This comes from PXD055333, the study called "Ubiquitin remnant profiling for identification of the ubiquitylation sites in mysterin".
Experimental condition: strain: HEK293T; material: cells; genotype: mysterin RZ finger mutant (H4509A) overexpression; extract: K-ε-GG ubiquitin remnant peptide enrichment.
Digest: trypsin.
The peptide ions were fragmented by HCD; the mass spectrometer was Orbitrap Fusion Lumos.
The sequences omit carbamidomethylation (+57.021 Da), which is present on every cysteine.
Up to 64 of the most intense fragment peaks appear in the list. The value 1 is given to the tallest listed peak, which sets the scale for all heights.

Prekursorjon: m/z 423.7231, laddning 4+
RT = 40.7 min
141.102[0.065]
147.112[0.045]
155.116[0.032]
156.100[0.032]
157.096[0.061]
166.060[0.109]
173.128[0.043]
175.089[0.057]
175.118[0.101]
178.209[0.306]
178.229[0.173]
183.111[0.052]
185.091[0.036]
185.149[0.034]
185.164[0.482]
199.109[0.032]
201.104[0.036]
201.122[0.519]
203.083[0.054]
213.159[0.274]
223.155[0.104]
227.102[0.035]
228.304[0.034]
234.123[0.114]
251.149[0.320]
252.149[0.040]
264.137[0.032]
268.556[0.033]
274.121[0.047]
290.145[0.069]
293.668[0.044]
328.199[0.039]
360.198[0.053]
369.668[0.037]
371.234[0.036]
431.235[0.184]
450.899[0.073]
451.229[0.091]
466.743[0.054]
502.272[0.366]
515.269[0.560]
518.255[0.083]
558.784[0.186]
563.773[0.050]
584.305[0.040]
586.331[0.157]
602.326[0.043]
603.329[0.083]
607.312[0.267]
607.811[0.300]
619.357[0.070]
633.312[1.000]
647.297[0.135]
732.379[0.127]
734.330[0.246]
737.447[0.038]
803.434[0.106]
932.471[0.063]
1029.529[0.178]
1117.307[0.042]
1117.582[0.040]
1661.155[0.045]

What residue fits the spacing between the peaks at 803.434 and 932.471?
The spacing comes out at 129.037. That corresponds to glutamate (E), residue mass 129.043.

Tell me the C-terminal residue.
Residue: lysine (K).

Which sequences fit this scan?
DLLHPSPEEEK[GG]RK (confidence 0.95); alternatively DLLHPSPEEEKRK[GG] (confidence 0.05)

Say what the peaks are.
147.112 → y(1)+
201.122 → a(2)+
450.899 → y(10)+++
466.743 → y(6)++
515.269 → y(7)++
558.784 → y(8)++
607.312 → y(9)++
607.811 → y(9)++ isotope
732.379 → y(11)++
803.434 → y(5)+
932.471 → y(6)+
1029.529 → y(7)+

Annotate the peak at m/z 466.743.
The ion observed at m/z 466.743 is y(6)++. It represents the last 6 residues (EEEKRK), charge 2+.